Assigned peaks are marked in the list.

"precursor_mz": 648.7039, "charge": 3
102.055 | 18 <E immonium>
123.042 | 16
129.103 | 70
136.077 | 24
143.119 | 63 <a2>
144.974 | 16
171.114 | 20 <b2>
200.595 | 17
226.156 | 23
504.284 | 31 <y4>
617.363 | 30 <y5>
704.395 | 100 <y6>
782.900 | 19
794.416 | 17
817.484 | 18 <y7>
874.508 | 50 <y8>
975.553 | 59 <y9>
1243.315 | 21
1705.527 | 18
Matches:
#1 GLSLADVAEITGLSLETVR, 90%
Modifications: none | Formula: C84H146N22O30 | Calculated mass: 1943.0575 Da | Precursor error: +16.6 ppm | Matched intensity: 62% | Precursor neutral mass: 1943.090 Da

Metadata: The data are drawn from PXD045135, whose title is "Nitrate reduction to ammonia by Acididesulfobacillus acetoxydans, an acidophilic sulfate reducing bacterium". Material from Acididesulfobacillus acetoxydans was analysed. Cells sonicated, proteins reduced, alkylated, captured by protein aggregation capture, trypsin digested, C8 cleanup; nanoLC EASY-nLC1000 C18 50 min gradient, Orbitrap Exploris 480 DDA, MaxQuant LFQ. The sample: strain: DSM 29876; material: cells; medium: anoxic basal medium with glycerol and yeast extract; time: mid-exponential phase; treatment: sulfate as electron acceptor (20 mM sulfate). Protein digestion was performed with trypsin. Instrument: Orbitrap Exploris 480; fragmentation: HCD.